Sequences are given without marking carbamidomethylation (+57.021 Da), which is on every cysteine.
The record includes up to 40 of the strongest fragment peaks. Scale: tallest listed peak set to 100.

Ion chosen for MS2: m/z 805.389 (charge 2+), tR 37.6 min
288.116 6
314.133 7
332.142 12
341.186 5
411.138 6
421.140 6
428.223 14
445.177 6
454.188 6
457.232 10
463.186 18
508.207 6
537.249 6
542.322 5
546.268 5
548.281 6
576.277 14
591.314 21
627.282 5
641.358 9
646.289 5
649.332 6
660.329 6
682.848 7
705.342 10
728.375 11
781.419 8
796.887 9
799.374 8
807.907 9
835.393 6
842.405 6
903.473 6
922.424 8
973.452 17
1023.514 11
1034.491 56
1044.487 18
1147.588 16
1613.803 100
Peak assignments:
- 705.342: y6
- 1147.588: y10
- 332.142: b3
- 463.186: b4
- 576.277: b5
- 1034.491: b9
- 314.133: b3-H2O
- 445.177: b4-H2O
- 796.887: precursor-NH3^2
Suggested sequence: TETMISLEESINDK - very likely
Mods: none | Chemical formula: C66H112N16O28S | Explained intensity: 30% | Cleavages seen: 5 of 13 | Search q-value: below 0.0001 | Source protein: Transcriptional regulator (BKM63_18305, A0A1B2U4Y1) | Species: Flavobacterium johnsoniae

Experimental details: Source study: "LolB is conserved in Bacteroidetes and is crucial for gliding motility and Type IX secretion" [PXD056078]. Material from Flavobacterium johnsoniae was analysed. Digestion enzyme: trypsin. For these measurements the instrument was timsTOF Pro.